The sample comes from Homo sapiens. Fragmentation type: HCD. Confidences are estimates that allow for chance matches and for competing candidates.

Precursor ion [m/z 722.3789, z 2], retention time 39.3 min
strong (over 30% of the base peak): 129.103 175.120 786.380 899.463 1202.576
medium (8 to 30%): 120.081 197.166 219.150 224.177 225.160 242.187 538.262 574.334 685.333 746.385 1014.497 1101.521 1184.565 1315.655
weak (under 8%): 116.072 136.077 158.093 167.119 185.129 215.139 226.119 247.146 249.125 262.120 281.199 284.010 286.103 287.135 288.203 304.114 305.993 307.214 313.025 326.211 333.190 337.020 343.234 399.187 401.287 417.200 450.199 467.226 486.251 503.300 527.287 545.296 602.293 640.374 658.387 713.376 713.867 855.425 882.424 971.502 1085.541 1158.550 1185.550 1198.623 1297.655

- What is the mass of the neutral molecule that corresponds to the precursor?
  The expression (m/z − 1.00728) × 2 evaluates to 1442.743 Da.

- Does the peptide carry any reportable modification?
  None to report.

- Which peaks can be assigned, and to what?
    175.120 y1
  467.226 y3
  538.262 y4
  685.333 y5
  786.380 y6
  899.463 y7
  1014.497 y8
  1101.521 y9
  1202.576 y10
  1315.655 y11
  242.187 b2
  343.234 b3
  545.296 b5
  658.387 b6
  158.093 y1-NH3
  287.135 y2-NH3
  450.199 y3-NH3
  1184.565 y10-H2O
  1185.550 y10-NH3
  1297.655 y11-H2O
  224.177 b2-H2O
  225.160 b2-NH3
  326.211 b3-NH3
  527.287 b5-H2O
  640.374 b6-H2O
  713.376 precursor-H2O^2
  713.867 precursor-NH3^2
  215.139 LT internal
  249.125 TF internal
  286.103 TSD-H2O internal
  304.114 TSD internal
  417.200 LTSD internal
  120.081 immonium F
  136.077 immonium Y

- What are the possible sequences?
  #1 KLTSDLTFAYER (prob. 99%)